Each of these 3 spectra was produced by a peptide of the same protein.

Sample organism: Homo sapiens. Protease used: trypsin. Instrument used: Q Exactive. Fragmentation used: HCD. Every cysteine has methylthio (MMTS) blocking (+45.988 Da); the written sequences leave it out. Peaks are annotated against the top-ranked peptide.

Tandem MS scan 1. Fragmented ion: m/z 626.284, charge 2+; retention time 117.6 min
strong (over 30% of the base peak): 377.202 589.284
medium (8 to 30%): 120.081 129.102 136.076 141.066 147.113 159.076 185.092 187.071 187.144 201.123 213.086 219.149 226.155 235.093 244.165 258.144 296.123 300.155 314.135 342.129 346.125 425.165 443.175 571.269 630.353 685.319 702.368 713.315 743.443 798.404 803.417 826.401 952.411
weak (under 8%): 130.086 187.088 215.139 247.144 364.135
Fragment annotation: {"y5": 589.284, "y3": 377.202, "y8": 952.411, "internal PD": 213.086, "internal PDT": 314.135, "b2": 187.071, "internal PDTE": 443.175, "y1": 147.113, "b3": 300.155, "y6": 702.368, "y7": 803.417, "y1-18": 129.102, "internal PDT-18": 296.123, "y5-18": 571.269, "internal DTE": 346.125, "internal TL-28": 187.144, "internal PD-28": 185.092, "a2": 159.076, "y2-18": 258.144, "internal ICT": 364.135, "internal TL": 215.139, "y1-17": 130.086}
Call: ADICTLPDTEK, probability 99%

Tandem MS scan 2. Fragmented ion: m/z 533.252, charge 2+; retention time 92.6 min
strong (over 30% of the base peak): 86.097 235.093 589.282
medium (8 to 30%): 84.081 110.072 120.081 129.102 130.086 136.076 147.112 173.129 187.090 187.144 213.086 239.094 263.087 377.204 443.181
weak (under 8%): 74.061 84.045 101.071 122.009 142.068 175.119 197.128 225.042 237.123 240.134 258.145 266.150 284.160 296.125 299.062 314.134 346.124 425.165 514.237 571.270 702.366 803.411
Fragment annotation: {"imm(L/I)": 86.097, "y5": 589.282, "a2": 235.093, "y3": 377.204, "y1-18": 129.102, "imm(K-17)": 84.081, "y1": 147.112, "internal PD": 213.086, "b2": 263.087, "y1-17": 130.086, "imm(E-18)": 84.045, "internal PDT": 314.134, "y2-18": 258.145, "y5-18": 571.270, "y7": 803.411, "b3-18": 346.124, "internal PDT-18": 296.125, "y6": 702.366, "imm(T)": 74.061}
Call: ICTLPDTEK, probability 99%

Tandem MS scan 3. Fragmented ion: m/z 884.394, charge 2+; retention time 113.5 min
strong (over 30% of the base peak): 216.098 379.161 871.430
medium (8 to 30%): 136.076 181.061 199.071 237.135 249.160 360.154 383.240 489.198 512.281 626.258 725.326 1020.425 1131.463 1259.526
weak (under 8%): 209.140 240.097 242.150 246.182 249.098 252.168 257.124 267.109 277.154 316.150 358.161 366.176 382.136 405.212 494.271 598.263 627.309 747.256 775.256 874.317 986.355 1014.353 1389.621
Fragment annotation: {"b2": 216.098, "b3": 379.161, "y7": 871.430, "internal PFDEH": 626.258, "y3": 383.240, "imm(Y)": 136.076, "y4": 512.281, "internal HV": 237.135, "internal PFDEHV": 725.326, "y8": 1020.425, "y9-17": 1131.463, "internal YL-28": 249.160, "internal PFD": 360.154, "internal PFDE": 489.198, "y10-17": 1259.526, "b2-17": 199.071, "internal EHV": 366.176, "internal YL": 277.154, "internal EH": 267.109, "y5": 627.309, "internal QQ": 257.124, "y4-18": 494.271, "y11": 1389.621, "internal LQ": 242.150, "internal EH-18": 249.098, "y2": 246.182, "internal QYL": 405.212, "internal DEH": 382.136, "internal HV-28": 209.140}
Call: SQYLQQCPFDEHVK, probability 99%

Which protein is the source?
Albumin (ALB, P02769, Bos taurus).

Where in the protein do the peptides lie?
SQYLQQCPFDEHVK (52-65), ADICTLPDTEK (534-544), ICTLPDTEK (536-544).

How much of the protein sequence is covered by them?
Coverage = 25/607 residues = 4%.